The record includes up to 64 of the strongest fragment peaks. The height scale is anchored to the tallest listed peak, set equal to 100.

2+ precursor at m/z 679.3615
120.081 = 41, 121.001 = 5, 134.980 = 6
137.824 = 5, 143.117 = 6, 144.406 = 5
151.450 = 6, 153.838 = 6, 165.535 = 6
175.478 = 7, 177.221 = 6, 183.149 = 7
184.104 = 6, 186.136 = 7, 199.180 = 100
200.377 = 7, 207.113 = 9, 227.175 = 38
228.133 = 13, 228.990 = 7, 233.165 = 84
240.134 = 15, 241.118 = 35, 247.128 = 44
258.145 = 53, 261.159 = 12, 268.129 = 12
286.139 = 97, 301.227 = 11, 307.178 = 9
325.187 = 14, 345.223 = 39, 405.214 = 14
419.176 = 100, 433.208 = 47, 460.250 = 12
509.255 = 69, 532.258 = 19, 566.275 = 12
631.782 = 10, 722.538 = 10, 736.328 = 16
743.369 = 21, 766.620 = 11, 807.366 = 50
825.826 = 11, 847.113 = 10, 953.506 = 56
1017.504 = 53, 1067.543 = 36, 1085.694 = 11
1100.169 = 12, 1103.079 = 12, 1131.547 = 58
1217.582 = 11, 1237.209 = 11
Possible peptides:
1. LINPIAM[Oxidation]EDGLR [0.99]
Molecular formula: C58H100N16O19S; Monoisotopic mass: 1356.7071 Da; Explained intensity: 48%; Cleavages seen: 6 of 11; Organism: Candidatus Thiodictyon; Measured neutral mass: 1356.708 Da
Fragment matches:
- 199.18: a2+
- 227.18: b2+
- 286.14: internal DGL
- 325.19: internal INP
- 345.22: y3+
- 460.25: y4+
- 509.26: y9++
- 566.28: y10++
- 736.33: y6+
- 743.37: y7-CH4SO+
- 807.37: y7+
- 953.51: y9-CH4SO+
- 1017.50: y9+
- 1067.54: y10-CH4SO+
- 1131.55: y10+

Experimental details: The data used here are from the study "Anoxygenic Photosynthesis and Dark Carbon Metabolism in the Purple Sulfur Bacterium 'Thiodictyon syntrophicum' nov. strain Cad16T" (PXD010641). Source organism: Candidatus Thiodictyon syntrophicum str. Cad16. Sample details: strain: Cad16T; genome: GCA_002813775.1; material: cells from in situ dialysis bag culture; medium: autotrophic Pfennig's medium II; setting: Lake Cadagno chemocline, in situ. Protein cleavage by trypsin. Spectra from Q Exactive, fragmentation method HCD.